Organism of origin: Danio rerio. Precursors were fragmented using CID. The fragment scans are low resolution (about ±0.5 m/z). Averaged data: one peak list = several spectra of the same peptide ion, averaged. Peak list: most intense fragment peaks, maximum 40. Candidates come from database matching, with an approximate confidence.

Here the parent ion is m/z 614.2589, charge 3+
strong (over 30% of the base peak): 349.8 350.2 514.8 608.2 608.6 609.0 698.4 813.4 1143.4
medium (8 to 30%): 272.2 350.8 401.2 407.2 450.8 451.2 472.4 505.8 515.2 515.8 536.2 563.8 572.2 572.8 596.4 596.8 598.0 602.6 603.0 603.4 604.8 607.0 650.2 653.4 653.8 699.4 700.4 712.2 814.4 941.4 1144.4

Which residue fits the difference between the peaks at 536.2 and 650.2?
It works out to 114.0, which fits asparagine (N) (residue mass 114.0).

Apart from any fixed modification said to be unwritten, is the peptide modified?
No.

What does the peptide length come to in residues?
15 residues.

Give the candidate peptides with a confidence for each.
DYQENYQSDPEAEPR
Confidence in the match: near certain

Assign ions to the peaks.
349.8 y6²⁺
608.6 p-H2O³⁺
698.4 y6
514.8 y9²⁺ or b8²⁺
813.4 y7
1143.4 b9
572.2 b9²⁺
699.4 y6 13C
272.2 y2
450.8 y8²⁺
1144.4 b9 13C
650.2 b5
596.4 y10²⁺
536.2 b4
407.2 b3 or y7²⁺
472.4 y4
814.4 y7 13C
505.8 b8-H2O²⁺ or y9-H2O²⁺
941.4 b7
653.4 y11²⁺
401.2 y3

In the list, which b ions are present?
b4, b5, b7 and b9.

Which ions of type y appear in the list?
y2, y3, y4, y6, y7, y8, y10 and y11.

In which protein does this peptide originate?
Y-box-binding protein 1 (ybx1, B5DE31), residues 137 to 151.